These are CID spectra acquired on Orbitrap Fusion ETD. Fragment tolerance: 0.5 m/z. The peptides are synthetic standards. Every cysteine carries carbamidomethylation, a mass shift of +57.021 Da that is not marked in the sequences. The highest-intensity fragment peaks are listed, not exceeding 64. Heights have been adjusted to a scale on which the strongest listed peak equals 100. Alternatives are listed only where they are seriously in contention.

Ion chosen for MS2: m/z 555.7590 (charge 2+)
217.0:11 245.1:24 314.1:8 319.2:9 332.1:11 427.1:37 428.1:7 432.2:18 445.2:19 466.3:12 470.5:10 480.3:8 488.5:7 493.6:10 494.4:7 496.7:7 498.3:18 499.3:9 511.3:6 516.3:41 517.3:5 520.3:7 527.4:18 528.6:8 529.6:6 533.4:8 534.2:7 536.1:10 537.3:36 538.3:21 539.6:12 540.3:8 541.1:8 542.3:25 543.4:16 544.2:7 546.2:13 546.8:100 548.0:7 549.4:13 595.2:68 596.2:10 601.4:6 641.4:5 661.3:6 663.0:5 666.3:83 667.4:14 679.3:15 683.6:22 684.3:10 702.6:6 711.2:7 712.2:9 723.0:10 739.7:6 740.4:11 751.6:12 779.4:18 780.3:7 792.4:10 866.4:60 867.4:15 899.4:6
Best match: DESLAYIYH
Reliability: 99%
Mods: none | Elemental formula: C51H71N11O17 | Theoretical neutral mass: 1109.5029 Da | Error: +0.5 ppm | Bond coverage: 6 of 8 | Termini: one end was not made by the enzyme | Order not shown by the fragments: D1-E2, Y8-H9
Fragment ions:
217.0 11 a2
245.1 24 b2
314.1 8 b3-H2O
319.2 9 y2
332.1 11 b3
427.1 37 b4-H2O
428.1 7 b4-H2O isotope
432.2 18 y3
445.2 19 b4
466.3 12 unassigned
470.5 10 unassigned
480.3 8 unassigned
488.5 7 unassigned
493.6 10 unassigned
494.4 7 unassigned
496.7 7 unassigned
498.3 18 y8 2+ or b5-H2O
499.3 9 unassigned
511.3 6 unassigned
516.3 41 b5
517.3 5 b5 isotope
520.3 7 unassigned
527.4 18 unassigned
528.6 8 unassigned
529.6 6 unassigned
533.4 8 unassigned
534.2 7 unassigned
536.1 10 unassigned
537.3 36 unassigned
538.3 21 unassigned
539.6 12 unassigned
540.3 8 unassigned
541.1 8 unassigned
542.3 25 unassigned
543.4 16 unassigned
544.2 7 unassigned
546.2 13 unassigned
546.8 100 p-H2O 2+
548.0 7 unassigned
549.4 13 unassigned
595.2 68 y4
596.2 10 y4 isotope
601.4 6 unassigned
641.4 5 unassigned
661.3 6 b6-H2O
663.0 5 unassigned
666.3 83 y5
667.4 14 y5 isotope
679.3 15 b6
683.6 22 unassigned
684.3 10 unassigned
702.6 6 unassigned
711.2 7 unassigned
712.2 9 unassigned
723.0 10 unassigned
739.7 6 unassigned
740.4 11 unassigned
751.6 12 unassigned
779.4 18 y6
780.3 7 y6 isotope
792.4 10 b7
866.4 60 y7
867.4 15 y7 isotope
899.4 6 unassigned